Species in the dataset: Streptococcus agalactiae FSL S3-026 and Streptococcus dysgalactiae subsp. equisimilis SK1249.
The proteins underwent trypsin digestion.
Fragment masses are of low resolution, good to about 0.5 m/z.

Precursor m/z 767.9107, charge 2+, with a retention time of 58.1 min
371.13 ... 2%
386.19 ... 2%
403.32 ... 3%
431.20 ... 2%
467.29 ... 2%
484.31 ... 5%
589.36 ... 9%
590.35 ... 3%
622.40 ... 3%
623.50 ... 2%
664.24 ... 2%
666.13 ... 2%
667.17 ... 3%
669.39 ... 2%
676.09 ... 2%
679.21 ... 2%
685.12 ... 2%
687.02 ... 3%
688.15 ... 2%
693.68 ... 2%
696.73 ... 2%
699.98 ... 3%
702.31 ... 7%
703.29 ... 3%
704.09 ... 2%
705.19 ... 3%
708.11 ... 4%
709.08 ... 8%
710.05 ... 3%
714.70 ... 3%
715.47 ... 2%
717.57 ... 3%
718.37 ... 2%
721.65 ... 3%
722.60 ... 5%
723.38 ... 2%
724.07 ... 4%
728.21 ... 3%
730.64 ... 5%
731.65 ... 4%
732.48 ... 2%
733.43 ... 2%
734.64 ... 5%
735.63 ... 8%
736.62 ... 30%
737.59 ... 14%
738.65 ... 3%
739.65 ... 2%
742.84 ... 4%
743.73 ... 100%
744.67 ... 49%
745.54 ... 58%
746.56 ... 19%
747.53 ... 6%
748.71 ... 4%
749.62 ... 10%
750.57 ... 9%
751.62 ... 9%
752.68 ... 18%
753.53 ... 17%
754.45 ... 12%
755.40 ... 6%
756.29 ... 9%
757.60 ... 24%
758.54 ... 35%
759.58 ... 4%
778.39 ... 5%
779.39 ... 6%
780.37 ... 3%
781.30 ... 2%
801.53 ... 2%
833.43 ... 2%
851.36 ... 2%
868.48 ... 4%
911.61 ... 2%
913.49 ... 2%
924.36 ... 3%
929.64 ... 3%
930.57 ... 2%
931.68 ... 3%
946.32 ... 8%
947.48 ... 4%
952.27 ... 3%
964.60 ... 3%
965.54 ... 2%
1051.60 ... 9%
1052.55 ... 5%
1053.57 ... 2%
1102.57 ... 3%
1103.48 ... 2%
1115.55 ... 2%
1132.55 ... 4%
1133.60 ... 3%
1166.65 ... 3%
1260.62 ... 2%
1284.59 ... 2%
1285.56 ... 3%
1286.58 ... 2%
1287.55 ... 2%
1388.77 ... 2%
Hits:
1. AANNISYVIWQQK - 0.90
Monoisotopic mass: 1533.7940 Da
Error: +8.4 ppm
Matched intensity: 13%
Peptide ends: one end was not made by the enzyme
Marked peaks: 758.54 -> prec-H2O++; 1051.60 -> y8; 589.36 -> y4; 484.31 -> b5; 1052.55 -> y8 13C; 1132.55 -> b10; 590.35 -> y4 13C; 403.32 -> y3; 964.60 -> y7; 1133.60 -> b10 13C; 371.13 -> b4; 965.54 -> y7 13C; 833.43 -> b8; 1388.77 -> b12; 467.29 -> b5-NH3